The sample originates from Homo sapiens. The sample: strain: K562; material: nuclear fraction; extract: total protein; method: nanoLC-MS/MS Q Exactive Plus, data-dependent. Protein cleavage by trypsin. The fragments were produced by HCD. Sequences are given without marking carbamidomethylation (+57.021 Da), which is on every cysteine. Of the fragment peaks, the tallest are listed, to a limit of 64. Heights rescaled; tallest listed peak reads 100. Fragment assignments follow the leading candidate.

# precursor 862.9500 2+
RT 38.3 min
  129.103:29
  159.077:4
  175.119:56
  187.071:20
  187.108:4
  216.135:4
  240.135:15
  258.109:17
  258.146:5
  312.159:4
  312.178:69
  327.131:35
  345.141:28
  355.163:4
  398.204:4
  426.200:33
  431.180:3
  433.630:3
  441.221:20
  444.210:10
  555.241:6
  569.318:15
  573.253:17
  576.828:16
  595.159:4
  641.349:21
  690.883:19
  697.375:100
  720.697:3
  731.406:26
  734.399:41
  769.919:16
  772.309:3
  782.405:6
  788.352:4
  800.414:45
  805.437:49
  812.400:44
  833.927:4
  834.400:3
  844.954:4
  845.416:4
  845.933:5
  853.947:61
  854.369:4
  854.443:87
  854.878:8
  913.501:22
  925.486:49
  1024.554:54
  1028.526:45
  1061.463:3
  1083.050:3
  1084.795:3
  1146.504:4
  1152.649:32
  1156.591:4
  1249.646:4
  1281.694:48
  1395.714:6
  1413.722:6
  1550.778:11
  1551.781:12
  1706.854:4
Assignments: 175.119 y1+; 312.178 y2+; 441.221 y3+; 569.318 y4+; 697.375 y5+; 812.400 y6+; 925.486 y7+; 1024.554 y8+; 1152.649 y9+; 576.828 y9++; 1281.694 y10+; 641.349 y10++; 690.883 y11++; 734.399 y12++; 769.919 y13++; 805.437 y14++; 187.071 b2+; 258.109 b3+; 345.141 b4+; 444.210 b5+; 573.253 b6+; 800.414 b8+; 913.501 b9+; 1028.526 b10+; 1156.591 b11+; 1413.722 b13+; 1550.778 b14+; 327.131 b4-H2O+; 426.200 b5-H2O+; 555.241 b6-H2O+; 782.405 b8-H2O+; 1395.714 b13-H2O+; 159.077 a2+; 853.947 parent-H2O++; 854.443 parent-NH3++; 187.108 int. SV; 240.135 int. EK-H2O; 258.146 int. EK; 1551.781 b14+ 13C
Putative IDs: {"DAASVEKVLDQKEHR": 0.99}
Theoretical neutral mass: 1723.8853 Da
Intensity explained: 89%
Cleavages seen: 14 of 14
Organism: Homo sapiens
Measured neutral mass: 1723.885 Da
Order not shown by the fragments: none